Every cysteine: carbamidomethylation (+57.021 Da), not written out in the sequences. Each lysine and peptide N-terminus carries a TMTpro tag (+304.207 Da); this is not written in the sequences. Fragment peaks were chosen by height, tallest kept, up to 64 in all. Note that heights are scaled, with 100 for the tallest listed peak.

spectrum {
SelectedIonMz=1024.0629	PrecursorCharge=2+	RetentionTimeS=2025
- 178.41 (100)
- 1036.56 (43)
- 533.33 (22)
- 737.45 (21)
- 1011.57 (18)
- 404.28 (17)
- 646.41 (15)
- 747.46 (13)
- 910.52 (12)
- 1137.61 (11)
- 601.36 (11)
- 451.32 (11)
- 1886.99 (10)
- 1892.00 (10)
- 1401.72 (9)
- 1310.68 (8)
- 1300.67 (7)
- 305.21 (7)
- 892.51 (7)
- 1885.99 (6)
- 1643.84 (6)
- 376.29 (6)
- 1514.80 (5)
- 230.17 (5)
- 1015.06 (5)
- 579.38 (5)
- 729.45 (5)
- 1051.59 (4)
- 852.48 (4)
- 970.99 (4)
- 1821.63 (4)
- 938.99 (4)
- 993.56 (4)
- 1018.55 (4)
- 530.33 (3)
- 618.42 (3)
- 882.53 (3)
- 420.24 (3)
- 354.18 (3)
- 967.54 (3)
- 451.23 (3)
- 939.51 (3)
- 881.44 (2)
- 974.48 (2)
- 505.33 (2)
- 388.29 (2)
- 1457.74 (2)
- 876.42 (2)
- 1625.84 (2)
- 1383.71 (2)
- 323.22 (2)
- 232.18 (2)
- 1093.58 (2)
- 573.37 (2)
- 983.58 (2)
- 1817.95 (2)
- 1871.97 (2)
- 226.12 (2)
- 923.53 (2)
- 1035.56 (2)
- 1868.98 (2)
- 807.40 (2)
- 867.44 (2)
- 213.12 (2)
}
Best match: VEITYTPSDGTQK
Estimated confidence: 0.99
Mods: only the fixed ones
Formula: C78[13C]14H149N17[15N]4O30
Precursor error: -0.9 ppm
Matched intensity: 57%
Protein: Isocitrate dehydrogenase [NADP] cytoplasmic (IDH1, O75874)
Position in protein: 152-164
Measured neutral mass: 2046.111 Da
Peak labels:
tag ion 305.21
a1 376.29
b1 404.28
y1 451.32
a2 505.33
b2 533.33
y2 579.38
a3 618.42
b3 646.41
b4-H2O 729.45
y4 737.45
b4 747.46
y5 852.48
a5 882.53
b5-H2O 892.51
b5 910.52
y6 939.51
a6 983.58
b6-H2O 993.56
b6 1011.57
precursor-H2O++ 1015.06
y7-H2O 1018.55
y7 1036.56
y8 1137.61
y9 1300.67
b9 1310.68
y10-H2O 1383.71
y10 1401.72
y11 1514.80
y12-H2O 1625.84
y12 1643.84

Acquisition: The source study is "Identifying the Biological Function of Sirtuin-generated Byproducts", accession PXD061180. Sample organism: Homo sapiens. Sample details: strain: HCT116; material: cell lysate; extract: soluble fraction after 48-58 °C heat gradient; multiplexed treatments: water control, O-acetyl-ADP-ribose, ADP-ribose, nicotinamide, NAD, AMP (1 mM each). The proteins underwent trypsin digestion. Recorded with HCD fragmentation (instrument: Orbitrap Fusion Lumos).